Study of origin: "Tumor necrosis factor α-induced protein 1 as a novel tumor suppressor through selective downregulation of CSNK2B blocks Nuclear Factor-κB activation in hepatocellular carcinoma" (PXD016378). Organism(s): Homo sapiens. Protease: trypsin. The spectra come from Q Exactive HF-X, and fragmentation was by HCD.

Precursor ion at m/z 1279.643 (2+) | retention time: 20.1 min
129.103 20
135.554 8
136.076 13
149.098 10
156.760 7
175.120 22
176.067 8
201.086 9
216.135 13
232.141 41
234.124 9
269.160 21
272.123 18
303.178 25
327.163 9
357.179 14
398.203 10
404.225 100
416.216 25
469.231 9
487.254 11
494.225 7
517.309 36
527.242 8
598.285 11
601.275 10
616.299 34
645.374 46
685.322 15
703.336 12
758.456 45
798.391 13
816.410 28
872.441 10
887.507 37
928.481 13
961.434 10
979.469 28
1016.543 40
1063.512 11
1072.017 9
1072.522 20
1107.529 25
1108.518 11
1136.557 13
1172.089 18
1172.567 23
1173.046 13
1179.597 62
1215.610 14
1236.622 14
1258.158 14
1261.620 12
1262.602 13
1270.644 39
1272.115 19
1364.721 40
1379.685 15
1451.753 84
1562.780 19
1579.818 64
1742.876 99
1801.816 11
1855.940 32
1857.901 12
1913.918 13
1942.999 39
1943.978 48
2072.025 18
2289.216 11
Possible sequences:
  SKAEAESLYQSK[Carbamidomethyl]YEELQITAGR (confidence 90%)
Modified residues: carbamidomethylation on K12
Chemical formula: C110H176N30O40
Monoisotopic mass: 2557.2660 Da
Bond coverage: 20 of 21
Protein: Keratin, type II cytoskeletal 1 (KRT1, P04264)
Position in protein: 365-386
Neutral mass: 2557.271 Da
Matched peaks:
136.076  immonium Y
175.120  y1
201.086  int(AE)
216.135  b2
232.141  y2
269.160  b3-H2O
272.123  int(AEA)
303.178  y3
398.203  b4-H2O
404.225  y4
416.216  b4
487.254  b5
517.309  y5
598.285  b6-H2O
616.299  b6
645.374  y6
685.322  b7-H2O
703.336  b7
758.456  y7
798.391  b8-H2O
816.410  b8
887.507  y8
928.481  y15²⁺
979.469  b9
1016.543  y9
1063.512  y18-NH3²⁺
1107.529  b10
1136.557  y19²⁺
1172.089  y20²⁺
1179.597  y10
1270.644  parent-H2O²⁺
1364.721  y11
1379.685  b12
1451.753  y12
1562.780  y13-NH3
1579.818  y13
1742.876  y14
1855.940  y15
1913.918  b16
1942.999  y16
2072.025  y17